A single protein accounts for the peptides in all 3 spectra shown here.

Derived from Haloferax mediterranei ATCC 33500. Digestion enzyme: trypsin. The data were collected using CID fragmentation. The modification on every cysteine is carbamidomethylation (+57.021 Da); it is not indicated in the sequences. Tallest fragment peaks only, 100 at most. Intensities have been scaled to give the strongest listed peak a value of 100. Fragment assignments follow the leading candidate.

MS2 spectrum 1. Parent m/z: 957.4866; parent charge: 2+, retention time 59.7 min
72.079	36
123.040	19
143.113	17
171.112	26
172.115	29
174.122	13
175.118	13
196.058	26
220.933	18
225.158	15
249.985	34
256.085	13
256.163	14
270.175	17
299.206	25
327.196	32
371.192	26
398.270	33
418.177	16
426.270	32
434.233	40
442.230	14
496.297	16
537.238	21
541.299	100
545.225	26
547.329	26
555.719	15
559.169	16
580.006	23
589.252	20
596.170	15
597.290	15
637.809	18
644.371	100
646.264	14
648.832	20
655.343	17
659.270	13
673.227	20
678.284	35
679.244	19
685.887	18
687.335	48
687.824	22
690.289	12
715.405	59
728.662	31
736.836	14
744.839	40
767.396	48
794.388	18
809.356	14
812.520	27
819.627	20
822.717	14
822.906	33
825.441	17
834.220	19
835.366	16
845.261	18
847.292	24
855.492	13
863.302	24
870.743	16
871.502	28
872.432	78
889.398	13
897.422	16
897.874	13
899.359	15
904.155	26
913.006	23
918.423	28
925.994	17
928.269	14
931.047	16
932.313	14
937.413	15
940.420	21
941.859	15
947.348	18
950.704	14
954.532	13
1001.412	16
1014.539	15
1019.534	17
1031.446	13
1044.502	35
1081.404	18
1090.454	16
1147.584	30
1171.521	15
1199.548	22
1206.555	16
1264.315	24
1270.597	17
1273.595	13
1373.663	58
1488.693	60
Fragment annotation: 175.12 is y1, 434.23 is y4, 547.33 is y5, 644.37 is y6, 715.41 is y7, 871.50 is y9, 1147.58 is y11, 1373.66 is y13, 687.34 is y13(2+), 1488.69 is y14, 744.84 is y14(2+), 794.39 is y15(2+), 822.91 is y16(2+), 872.43 is y17(2+), 171.11 is b2, 327.20 is b4, 426.27 is b5, 541.30 is b6, 767.40 is b8, 1199.55 is b12, 1270.60 is b13, 954.53 is y10-CH4SO, 655.34 is y13-CH4SO(2+), 299.21 is a4, 256.16 is int VVG, 371.19 is int VGVD, 659.27 is int PEEM(+15.99)GV, 72.08 is immonium V
Suggested sequence: AVVGVDPEEM(+15.99)GVAPISATR
Probability: 99%

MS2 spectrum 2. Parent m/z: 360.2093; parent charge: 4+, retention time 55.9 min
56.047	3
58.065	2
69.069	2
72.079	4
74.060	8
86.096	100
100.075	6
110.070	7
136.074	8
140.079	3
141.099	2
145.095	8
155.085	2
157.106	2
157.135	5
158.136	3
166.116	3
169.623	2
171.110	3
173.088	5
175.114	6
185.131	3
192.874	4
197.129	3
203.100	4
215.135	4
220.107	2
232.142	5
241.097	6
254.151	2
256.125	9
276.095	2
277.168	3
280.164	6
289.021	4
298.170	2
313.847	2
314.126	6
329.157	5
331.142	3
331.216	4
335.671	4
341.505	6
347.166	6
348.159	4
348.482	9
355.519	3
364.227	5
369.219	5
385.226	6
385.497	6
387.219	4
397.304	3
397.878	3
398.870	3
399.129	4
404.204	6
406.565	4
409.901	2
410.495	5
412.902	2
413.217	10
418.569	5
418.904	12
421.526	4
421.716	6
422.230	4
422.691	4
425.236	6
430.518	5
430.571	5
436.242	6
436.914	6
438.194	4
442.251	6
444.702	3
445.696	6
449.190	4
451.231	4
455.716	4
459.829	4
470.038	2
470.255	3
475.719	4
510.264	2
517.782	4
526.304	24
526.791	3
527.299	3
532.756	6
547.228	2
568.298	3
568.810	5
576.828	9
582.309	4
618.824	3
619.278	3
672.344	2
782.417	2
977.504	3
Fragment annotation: 331.22 is y2, 166.12 is y2(2+), 280.16 is y4(2+), 413.22 is y6(2+), 526.30 is y8(2+), 576.83 is y9(2+), 418.57 is y10(3+), 442.25 is y11(3+), 185.13 is b2, 387.22 is b4, 157.11 is y1-H2O, 517.78 is y8-NH3(2+), 369.22 is b4-H2O, 157.14 is a2, 74.06 is immonium T, 86.10 is immonium L/I, 110.07 is immonium H
Suggested sequence: IATTLLHELDRR
Probability: 98%

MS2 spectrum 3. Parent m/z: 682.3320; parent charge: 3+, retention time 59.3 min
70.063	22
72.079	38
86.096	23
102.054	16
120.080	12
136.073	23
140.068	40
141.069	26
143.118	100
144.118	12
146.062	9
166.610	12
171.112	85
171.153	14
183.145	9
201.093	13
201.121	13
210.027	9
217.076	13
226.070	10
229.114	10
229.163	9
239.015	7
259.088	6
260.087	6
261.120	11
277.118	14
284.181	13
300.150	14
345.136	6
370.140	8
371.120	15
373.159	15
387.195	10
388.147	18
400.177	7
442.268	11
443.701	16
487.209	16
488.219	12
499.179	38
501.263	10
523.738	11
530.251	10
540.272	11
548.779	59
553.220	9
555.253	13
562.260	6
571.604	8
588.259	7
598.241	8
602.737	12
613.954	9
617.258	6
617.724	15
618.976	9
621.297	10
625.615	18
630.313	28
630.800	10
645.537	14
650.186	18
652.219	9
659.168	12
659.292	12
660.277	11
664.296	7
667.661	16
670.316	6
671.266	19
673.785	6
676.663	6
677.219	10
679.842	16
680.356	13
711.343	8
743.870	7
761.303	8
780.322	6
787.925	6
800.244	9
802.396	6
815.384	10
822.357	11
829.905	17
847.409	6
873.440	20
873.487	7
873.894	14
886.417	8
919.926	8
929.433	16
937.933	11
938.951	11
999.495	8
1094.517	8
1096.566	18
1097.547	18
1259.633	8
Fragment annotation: 530.25 is y4, 659.29 is y5, 815.38 is y7, 886.42 is y8, 999.50 is y9, 1096.57 is y10, 548.78 is y10(2+), 1259.63 is y11, 630.31 is y11(2+), 679.84 is y12(2+), 743.87 is y14(2+), 829.91 is y16(2+), 937.93 is y18(2+), 171.11 is b2, 300.15 is b3, 540.27 is y10-NH3(2+), 621.30 is y11-H2O(2+), 929.43 is y18-NH3(2+), 598.24 is b7-H2O, 143.12 is a2, 676.66 is precursor-NH3(3+), 260.09 is int SGD, 70.06 is immonium P, 72.08 is immonium V, 86.10 is immonium L/I, 102.05 is immonium E, 136.07 is immonium Y
Suggested sequence: AVESGDGAVYPIAGVEHMSR
Probability: 99%

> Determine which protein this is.
acetyl-CoA C-acyltransferase (aca1, I3RB67).

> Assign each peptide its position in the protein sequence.
AVESGDGAVYPIAGVEHMSR (106-125), AVVGVDPEEMGVAPISATR (268-286), IATTLLHELDRR (346-357).

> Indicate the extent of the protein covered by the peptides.
Residue count: 51 covered of 381 total (13%).